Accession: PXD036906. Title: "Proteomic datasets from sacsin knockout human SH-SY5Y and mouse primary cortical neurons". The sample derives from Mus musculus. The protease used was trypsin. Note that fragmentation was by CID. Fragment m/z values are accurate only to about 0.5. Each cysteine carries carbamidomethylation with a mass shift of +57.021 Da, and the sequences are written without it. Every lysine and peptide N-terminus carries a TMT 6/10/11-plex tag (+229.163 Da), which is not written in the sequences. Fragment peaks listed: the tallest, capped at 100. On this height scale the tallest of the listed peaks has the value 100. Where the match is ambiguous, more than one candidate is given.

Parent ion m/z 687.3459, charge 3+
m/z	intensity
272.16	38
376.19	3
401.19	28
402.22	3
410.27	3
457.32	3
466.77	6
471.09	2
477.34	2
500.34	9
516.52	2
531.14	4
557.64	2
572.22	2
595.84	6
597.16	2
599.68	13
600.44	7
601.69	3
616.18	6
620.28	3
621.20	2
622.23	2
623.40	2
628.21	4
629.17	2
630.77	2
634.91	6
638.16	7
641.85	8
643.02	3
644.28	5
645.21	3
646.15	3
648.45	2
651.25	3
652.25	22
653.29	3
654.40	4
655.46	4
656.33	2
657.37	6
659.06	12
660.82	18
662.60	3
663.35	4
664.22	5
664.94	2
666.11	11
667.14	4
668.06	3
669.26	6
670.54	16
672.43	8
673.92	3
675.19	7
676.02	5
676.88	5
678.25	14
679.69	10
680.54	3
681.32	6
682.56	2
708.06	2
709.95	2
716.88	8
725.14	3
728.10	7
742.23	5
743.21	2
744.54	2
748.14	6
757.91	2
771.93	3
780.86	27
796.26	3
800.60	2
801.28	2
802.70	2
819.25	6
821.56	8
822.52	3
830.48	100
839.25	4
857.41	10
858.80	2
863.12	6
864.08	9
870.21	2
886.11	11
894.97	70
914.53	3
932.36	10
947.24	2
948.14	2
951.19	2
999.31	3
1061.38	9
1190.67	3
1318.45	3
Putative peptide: DAGFQALEEQNQVEPR
Probability correct: 0.99
Formula: C85[13C]4H139N24[15N]O31; Bond coverage: 10 of 15; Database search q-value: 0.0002; From protein: Golgi integral membrane protein 4 (Golim4, Q8BXA1); Residues: 277-292; Organism: Mus musculus; Measured neutral mass: 2059.016 Da; Order taken from the database: D1-F4, Q5-A6, P15-R16
Peak labels:
b13^2 830.48
b14^2 894.97
y2 272.16
y3 401.19
b12^2 780.86
b14-18^2 886.11
b7 932.36
y4 or y8^2 500.34
b8 1061.38
b11^2 716.88
b6 819.25
y6 742.23
y5 628.21
b4 620.28
b9 1190.67
y3+i 402.22
y5+i 629.17
y6+i 743.21